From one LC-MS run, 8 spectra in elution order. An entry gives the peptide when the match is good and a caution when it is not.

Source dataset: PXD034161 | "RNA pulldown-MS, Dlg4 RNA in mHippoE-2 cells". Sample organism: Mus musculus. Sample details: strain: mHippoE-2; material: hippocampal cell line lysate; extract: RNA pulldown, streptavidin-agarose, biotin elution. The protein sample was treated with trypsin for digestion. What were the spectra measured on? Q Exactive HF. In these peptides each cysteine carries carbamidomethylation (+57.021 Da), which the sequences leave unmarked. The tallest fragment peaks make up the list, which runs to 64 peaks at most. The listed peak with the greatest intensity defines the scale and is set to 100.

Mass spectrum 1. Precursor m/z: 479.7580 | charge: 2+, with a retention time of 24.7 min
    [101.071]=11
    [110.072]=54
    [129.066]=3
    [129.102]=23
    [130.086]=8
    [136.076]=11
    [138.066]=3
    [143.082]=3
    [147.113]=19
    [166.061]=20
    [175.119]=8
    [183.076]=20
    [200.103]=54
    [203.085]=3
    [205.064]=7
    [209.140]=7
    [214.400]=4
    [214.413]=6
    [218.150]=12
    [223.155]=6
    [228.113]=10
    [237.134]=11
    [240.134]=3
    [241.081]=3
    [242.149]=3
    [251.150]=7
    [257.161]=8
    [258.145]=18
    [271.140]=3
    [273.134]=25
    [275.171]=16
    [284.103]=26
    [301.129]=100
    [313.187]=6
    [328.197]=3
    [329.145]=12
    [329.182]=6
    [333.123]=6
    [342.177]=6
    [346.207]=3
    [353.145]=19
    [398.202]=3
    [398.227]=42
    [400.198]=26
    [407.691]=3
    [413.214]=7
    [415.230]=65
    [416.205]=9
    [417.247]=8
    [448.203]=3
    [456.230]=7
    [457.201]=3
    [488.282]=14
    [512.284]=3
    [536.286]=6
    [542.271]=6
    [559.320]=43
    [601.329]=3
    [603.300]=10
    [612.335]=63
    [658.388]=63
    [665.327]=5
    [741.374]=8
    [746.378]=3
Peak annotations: [(301.129, "b2"), (658.388, "y7"), (200.103, "int. AQ"), (110.072, "immonium H"), (559.320, "y6"), (398.227, "y8++"), (400.198, "b3"), (273.134, "a2"), (129.102, "y1-H2O"), (147.113, "y1"), (488.282, "y5"), (218.150, "y2"), (136.076, "immonium Y"), (101.071, "immonium Q"), (237.134, "int. HV"), (417.247, "y4"), (130.086, "y1-NH3"), (741.374, "b7"), (209.140, "int. HV-CO"), (342.177, "int. AAAQ"), (313.187, "int. VAAA"), (329.182, "y3-NH3"), (542.271, "b5"), (346.207, "y3"), (242.149, "int. VAA"), (271.140, "int. AAQ"), (143.082, "int. AA"), (328.197, "y3-H2O")]
Candidate peptides:
- YHVAAAQAK 0.99
Modified residues: none | Precursor mass error: -1.8 ppm | From protein: Coiled-coil and C2 domain-containing protein 1A (Cc2d1a, Q8K1A6) | Organism: Mus musculus | Observed mass: 957.501 Da

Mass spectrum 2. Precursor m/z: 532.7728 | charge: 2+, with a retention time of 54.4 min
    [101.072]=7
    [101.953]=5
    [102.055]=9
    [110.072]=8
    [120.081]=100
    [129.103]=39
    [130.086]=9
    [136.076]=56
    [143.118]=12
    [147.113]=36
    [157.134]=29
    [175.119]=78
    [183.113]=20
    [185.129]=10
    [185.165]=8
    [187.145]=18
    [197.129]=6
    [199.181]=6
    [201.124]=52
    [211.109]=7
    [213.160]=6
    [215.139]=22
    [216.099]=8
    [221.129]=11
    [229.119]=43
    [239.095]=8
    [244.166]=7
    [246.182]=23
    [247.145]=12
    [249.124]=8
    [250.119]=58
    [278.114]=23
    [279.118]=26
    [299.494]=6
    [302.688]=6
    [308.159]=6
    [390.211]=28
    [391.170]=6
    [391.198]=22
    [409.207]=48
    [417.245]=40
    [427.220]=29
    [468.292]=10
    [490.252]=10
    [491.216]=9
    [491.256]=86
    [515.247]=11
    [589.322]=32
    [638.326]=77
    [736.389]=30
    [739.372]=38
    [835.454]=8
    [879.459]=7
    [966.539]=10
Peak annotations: [(120.081, "immonium F"), (491.256, "y4"), (175.119, "y1"), (638.326, "y5"), (409.207, "b4-H2O"), (739.372, "y6"), (427.220, "b4"), (390.211, "y3"), (101.072, "immonium Q"), (308.159, "b3-H2O")]
Candidate peptides:
- (-17.03)-QTLTFTTNR 0.99
Modified residues: cyclisation to pyroglutamate on the N-terminus | Precursor mass error: +1.1 ppm | From protein: Striated muscle-specific serine/threonine-protein kinase (Speg, Q62407) | Organism: Mus musculus | Observed mass: 1063.531 Da

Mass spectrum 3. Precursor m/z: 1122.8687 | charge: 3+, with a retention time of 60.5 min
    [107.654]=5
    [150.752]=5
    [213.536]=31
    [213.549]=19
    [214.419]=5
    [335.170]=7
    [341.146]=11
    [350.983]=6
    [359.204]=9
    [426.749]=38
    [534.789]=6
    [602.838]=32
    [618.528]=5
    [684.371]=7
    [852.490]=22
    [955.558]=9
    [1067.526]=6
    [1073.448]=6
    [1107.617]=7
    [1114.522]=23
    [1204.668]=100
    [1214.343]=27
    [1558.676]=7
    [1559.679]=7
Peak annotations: [(1204.668, "y12"), (426.749, "y8++"), (602.838, "y12++"), (852.490, "y8"), (341.146, "int. PQD"), (359.204, "y3"), (1559.679, "b15 M+1"), (1107.617, "y11"), (684.371, "y13++"), (1558.676, "b15"), (1067.526, "y20++"), (1073.448, "b20-NH3++")]
Candidate peptides:
- TSSDSALHTSVM(+15.99)NPNPQDTYPGPTPPSVLPSR 0.60
Observed mass: 3365.584 Da

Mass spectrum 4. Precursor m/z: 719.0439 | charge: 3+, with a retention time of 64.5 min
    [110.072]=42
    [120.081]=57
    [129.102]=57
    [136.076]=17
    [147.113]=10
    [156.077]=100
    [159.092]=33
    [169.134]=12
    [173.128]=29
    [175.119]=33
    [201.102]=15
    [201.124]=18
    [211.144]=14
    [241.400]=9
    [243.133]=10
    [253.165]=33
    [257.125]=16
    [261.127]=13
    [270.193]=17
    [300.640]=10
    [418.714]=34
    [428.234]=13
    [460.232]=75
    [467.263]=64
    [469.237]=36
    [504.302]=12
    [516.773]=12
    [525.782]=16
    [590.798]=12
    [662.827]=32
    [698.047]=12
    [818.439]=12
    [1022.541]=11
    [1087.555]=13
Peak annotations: [(156.077, "y1"), (460.232, "b8-H2O++"), (467.263, "y4"), (120.081, "immonium F"), (110.072, "immonium H"), (469.237, "b8++"), (418.714, "b7++"), (175.119, "b3-H2O++"), (253.165, "b2-NH3"), (270.193, "b2"), (257.125, "y2"), (525.782, "b9++"), (211.144, "int. PL"), (1087.555, "y9-H2O"), (504.302, "b4"), (516.773, "b9-H2O++"), (243.133, "int. LE")]
Candidate peptides:
- LRPHGM(+15.99)QTLESFFKPLTH 0.90
Modified residues: oxidation on M6 | Precursor mass error: +2.5 ppm | From protein: DNA polymerase eta (Polh, Q9JJN0) | Organism: Mus musculus | Observed mass: 2154.110 Da

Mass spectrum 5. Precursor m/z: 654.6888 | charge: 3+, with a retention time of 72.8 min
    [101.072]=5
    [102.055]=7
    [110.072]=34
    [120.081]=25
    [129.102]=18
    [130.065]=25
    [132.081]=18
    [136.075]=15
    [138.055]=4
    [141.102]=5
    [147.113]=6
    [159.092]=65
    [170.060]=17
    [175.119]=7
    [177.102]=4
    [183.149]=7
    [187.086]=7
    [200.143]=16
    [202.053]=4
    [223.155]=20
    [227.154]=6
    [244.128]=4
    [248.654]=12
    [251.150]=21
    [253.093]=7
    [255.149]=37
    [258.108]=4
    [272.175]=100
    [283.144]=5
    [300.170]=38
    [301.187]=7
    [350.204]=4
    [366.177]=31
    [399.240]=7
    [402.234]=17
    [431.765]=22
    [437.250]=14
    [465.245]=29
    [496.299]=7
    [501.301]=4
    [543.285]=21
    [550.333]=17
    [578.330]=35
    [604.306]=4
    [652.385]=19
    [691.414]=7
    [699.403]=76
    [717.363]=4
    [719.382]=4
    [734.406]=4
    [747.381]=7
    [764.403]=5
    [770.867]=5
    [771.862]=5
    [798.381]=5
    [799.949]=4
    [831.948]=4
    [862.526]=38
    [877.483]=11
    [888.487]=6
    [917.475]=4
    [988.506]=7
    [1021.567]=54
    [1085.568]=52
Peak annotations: [(272.175, "a2"), (699.403, "y7"), (159.092, "immonium W"), (1021.567, "y11-CH4SO"), (1085.568, "y11"), (300.170, "b2"), (110.072, "immonium H"), (366.177, "int. IDH"), (465.245, "int. VIDH"), (543.285, "y11++"), (129.102, "y1-H2O"), (402.234, "y4"), (877.483, "b7"), (301.187, "y3"), (399.240, "b3"), (253.093, "int. DH"), (988.506, "y10"), (147.113, "y1"), (888.487, "y17++"), (764.403, "b6"), (799.949, "y16-CH4SO++"), (831.948, "y16++"), (717.363, "y14-NH3++"), (501.301, "y5"), (917.475, "y9"), (350.204, "y7++")]
Candidate peptides:
- WLVIDHIPAAM(+15.99)PTVTGPK 0.99
Modified residues: oxidation on M11 | Precursor mass error: +0.1 ppm | From protein: Coiled-coil and C2 domain-containing protein 1A (Cc2d1a, Q8K1A6) | Organism: Mus musculus | Observed mass: 1961.045 Da
Probably co-isolated: HLM(+15.99)ELSALDKQEELTPLGVHLAR (4+, m/z 654.85): y1 175.119, b2 251.150, y4 496.299, y6 652.385, b7 798.381, y8 862.526

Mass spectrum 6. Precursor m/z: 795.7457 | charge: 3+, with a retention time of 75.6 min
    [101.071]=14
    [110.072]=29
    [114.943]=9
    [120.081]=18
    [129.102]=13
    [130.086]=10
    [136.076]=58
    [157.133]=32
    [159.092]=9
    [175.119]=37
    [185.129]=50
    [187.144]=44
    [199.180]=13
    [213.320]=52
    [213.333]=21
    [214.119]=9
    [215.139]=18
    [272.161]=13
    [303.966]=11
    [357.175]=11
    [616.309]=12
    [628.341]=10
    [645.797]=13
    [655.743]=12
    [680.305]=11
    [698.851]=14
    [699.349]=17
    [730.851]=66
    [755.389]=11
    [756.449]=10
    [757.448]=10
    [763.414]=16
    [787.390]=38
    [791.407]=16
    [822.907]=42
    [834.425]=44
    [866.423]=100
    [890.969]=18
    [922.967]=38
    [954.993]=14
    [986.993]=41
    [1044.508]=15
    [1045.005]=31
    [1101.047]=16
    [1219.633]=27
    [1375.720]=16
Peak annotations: [(866.423, "y18++"), (730.851, "y15++"), (185.129, "b2"), (834.425, "y18-CH4SO++"), (822.907, "y17++"), (986.993, "y20++"), (787.390, "y16++"), (922.967, "y19++"), (175.119, "y1"), (157.133, "a2"), (1045.005, "y21++ M+1"), (890.969, "y19-CH4SO++"), (699.349, "y15-CH4SO++ M+1"), (1101.047, "y22++"), (1044.508, "y21++"), (698.851, "y15-CH4SO++"), (101.071, "immonium Q"), (954.993, "y20-CH4SO++"), (645.797, "y13++"), (272.161, "int. LSA"), (616.309, "y6-CH4SO"), (680.305, "y6"), (357.175, "int. LDQ"), (755.389, "y16-CH4SO++")]
Candidate peptides:
- LALDQLSALGLGGARPGDEGM(+15.99)ATR 0.90
Modified residues: oxidation on M21 | Precursor mass error: +1.5 ppm | From protein: RNA-binding protein MEX3D (Mex3d, Q3UE17) | Organism: Mus musculus | Observed mass: 2384.215 Da

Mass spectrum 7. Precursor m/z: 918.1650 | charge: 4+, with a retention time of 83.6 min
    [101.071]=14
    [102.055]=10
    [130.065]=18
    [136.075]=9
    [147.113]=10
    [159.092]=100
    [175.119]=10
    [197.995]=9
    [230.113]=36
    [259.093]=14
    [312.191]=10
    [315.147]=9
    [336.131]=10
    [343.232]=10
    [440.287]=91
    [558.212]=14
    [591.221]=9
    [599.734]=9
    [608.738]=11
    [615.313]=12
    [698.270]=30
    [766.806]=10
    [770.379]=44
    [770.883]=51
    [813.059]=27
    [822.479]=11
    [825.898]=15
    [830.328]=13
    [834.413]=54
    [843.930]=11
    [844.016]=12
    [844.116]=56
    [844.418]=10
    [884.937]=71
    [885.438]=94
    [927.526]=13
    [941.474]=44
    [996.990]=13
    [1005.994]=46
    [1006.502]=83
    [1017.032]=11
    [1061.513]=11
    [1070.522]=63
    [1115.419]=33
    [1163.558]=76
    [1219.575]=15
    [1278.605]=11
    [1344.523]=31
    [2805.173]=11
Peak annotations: [(159.092, "immonium W"), (885.438, "y15++ M+1"), (440.287, "y4"), (1006.502, "y17++ M+1"), (1163.558, "y19++"), (884.937, "y15++"), (1070.522, "y18++"), (834.413, "y14++"), (770.883, "y13++ M+1"), (1005.994, "y17++"), (770.379, "y13++"), (941.474, "y16++"), (230.113, "int. TQ"), (1115.419, "b10"), (1344.523, "b12"), (698.270, "b6"), (825.898, "y14-NH3++"), (259.093, "int. EE"), (558.212, "b10++"), (101.071, "immonium Q"), (830.328, "b14++"), (996.990, "y17-H2O++"), (615.313, "y11++"), (1061.513, "y18-H2O++"), (608.738, "b11++"), (147.113, "y1"), (336.131, "b3-H2O"), (102.055, "a1"), (343.232, "y3"), (599.734, "b11-H2O++"), (315.147, "int. QW"), (136.075, "immonium Y")]
Candidate peptides:
- ESHSEQSSNETQWEELTQYFGANDRFEPPVK 0.90
Modified residues: none | Precursor mass error: +0.5 ppm | From protein: Protein FAM204A (Fam204a, Q8C6C7) | Organism: Mus musculus | Observed mass: 3668.631 Da

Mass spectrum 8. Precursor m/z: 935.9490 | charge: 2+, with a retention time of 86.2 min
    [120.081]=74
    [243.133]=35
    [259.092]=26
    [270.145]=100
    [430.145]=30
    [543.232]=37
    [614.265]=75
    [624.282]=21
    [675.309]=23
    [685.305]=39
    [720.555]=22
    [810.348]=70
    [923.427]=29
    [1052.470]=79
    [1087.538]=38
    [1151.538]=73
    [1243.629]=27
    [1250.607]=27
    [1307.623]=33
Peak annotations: [(270.145, "b3-H2O"), (1052.470, "y9"), (120.081, "immonium F"), (1151.538, "y10"), (810.348, "y7"), (1087.538, "y10-CH4SO"), (243.133, "int. LE"), (1307.623, "y12"), (923.427, "y8"), (1250.607, "y11"), (1243.629, "y12-CH4SO"), (675.309, "y6-CH4SO"), (624.282, "y5")]
Candidate peptides:
- SSLEFGVVELADSM(+15.99)GWK 0.90
Modified residues: oxidation on M14 | Precursor mass error: +0.8 ppm | From protein: ATP-dependent DNA helicase Q4 (Recql4, Q75NR7) | Organism: Mus musculus | Observed mass: 1869.883 Da